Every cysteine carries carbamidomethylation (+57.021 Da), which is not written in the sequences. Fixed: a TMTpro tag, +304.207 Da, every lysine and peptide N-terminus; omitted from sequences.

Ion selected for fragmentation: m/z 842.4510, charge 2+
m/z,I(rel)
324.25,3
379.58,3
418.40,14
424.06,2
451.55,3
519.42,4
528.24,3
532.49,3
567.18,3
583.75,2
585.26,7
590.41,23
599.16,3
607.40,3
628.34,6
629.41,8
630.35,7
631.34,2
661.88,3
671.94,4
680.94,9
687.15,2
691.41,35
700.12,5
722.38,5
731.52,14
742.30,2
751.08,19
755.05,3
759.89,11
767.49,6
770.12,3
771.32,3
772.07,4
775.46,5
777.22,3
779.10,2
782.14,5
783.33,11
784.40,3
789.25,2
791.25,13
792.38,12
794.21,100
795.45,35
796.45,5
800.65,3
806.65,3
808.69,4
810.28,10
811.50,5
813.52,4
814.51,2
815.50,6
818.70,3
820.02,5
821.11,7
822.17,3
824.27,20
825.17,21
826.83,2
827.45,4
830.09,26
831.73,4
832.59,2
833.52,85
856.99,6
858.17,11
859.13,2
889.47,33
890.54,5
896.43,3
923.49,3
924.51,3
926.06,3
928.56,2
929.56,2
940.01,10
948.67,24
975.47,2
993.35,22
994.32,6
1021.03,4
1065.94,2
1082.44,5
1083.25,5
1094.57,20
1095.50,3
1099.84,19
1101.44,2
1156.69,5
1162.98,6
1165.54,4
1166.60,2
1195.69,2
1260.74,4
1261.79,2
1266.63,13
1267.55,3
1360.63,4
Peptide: LTATPTPLGGM(+15.99)TGF - 0.99
Modified residues: oxidation on M11
Theoretical neutral mass: 1682.8874 Da
Mass error: +0.0 ppm
Share of listed intensity explained: 36%
Organism: Homo sapiens
Measured neutral mass: 1682.887 Da
Stretches of unproven order: P7-L8, G10-M11, T12-F14
Peak labels:
- y3, 324.25
- b1, 418.40
- b2, 519.42
- y5, 528.24
- y6, 585.26
- b3, 590.41
- b4, 691.41
- p-18^2, 833.52
- b6, 889.47
- b6 iso1, 890.54
- y9, 896.43
- y10-18, 975.47
- y10, 993.35
- y10 iso1, 994.32
- y11, 1094.57
- y11 iso1, 1095.50
- b8, 1099.84
- b9, 1156.69
- y12, 1165.54
- y12 iso1, 1166.60
- b10-18, 1195.69
- y13, 1266.63
- y13 iso1, 1267.55
- b11, 1360.63

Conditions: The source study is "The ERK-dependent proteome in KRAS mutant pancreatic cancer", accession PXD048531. Material from Homo sapiens was analysed. Experimental condition: material: cultured cells; health: pancreatic ductal adenocarcinoma (KRAS mutant); extract: total peptides (global proteome); multiplexed conditions: SCH772984 1 uM vs vehicle (DMSO), 1 h and 24 h; fraction: 8. The digestion used trypsin. The measurements used Orbitrap Fusion Lumos as the mass spectrometer and CID for fragmentation. Low-resolution MS/MS; allow 0.5 m/z on fragment masses.